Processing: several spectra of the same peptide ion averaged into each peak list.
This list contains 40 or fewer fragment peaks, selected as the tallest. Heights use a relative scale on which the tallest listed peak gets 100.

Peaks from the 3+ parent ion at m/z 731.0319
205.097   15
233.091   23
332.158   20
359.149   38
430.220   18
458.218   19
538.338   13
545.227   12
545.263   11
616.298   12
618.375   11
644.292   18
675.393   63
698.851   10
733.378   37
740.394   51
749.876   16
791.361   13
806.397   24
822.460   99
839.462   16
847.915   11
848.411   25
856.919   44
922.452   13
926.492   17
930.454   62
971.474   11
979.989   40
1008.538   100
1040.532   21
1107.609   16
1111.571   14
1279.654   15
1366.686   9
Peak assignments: 538.338 [y4], 740.394 [y6 +SD], 839.462 [y7 +V], 926.492 [y8 +S], 1040.532 [y9 +N], 1111.571 [y10 +A], 698.851 [y13(2+) +VDA], 806.397 [y15(2+) +NT], 856.919 [y16(2+) +T], 930.454 [y17(2+) +F], 979.989 [y18(2+) +V], 233.091 [b2 +TM], 332.158 [b3 +V], 847.915 [y16-18(2+)], 848.411 [y16-17(2+)], 971.474 [y18-17(2+)], 205.097 [a2]
Assignment: TMVFTNTVDAANSVSDILHR, 0.99
Modified residues: none; Molecular formula: C93H151N27O32S; Bond coverage: 11 of 19; Order not fixed by the main ion series: T1-M2, N6-T7, V8-A10, S15-D16, I17-R20

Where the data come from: Biological source: Zea mays. The data were collected using CID fragmentation.